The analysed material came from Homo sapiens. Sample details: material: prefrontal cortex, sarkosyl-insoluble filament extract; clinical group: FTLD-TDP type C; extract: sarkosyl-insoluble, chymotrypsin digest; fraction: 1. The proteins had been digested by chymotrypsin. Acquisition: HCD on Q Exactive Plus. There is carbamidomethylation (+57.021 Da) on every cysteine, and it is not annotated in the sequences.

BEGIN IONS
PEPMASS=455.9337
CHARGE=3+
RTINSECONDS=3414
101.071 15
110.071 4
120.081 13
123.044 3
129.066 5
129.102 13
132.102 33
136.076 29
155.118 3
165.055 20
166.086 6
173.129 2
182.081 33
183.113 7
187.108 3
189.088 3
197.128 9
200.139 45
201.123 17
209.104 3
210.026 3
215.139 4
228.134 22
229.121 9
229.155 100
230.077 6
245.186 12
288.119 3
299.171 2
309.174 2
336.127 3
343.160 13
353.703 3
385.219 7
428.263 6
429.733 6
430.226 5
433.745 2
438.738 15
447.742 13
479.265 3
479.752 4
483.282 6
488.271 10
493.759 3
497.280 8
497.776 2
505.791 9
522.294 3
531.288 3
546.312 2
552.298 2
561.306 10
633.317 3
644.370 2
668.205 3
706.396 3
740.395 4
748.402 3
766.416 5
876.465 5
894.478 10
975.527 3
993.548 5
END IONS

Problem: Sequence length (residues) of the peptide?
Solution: 13 amino acid residues.

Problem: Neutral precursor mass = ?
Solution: The neutral mass is 1364.779 Da, from (m/z − 1.00728) × 3.

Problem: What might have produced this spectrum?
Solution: NLAKHAASTVQIL
Conf.: 0.99

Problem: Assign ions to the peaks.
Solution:
m/z 132.102: y1 +L
m/z 245.186: y2 +I
m/z 228.134: b2 +NL
m/z 299.171: b3 +A
m/z 706.396: b7
m/z 353.703: b7(2+)
m/z 894.478: b9 +ST
m/z 447.742: b9(2+)
m/z 993.548: b10 +V
m/z 497.280: b10(2+)
m/z 561.306: b11(2+) +Q
m/z 546.312: b5-H2O
m/z 876.465: b9-H2O
m/z 438.738: b9-H2O(2+)
m/z 975.527: b10-H2O
m/z 488.271: b10-H2O(2+)
m/z 552.298: b11-H2O(2+)
m/z 200.139: a2
m/z 101.071: imm Q
m/z 110.071: imm H

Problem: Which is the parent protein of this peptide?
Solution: Nucleolar protein 58 (NOP58, Q9Y2X3), residues 307 to 319.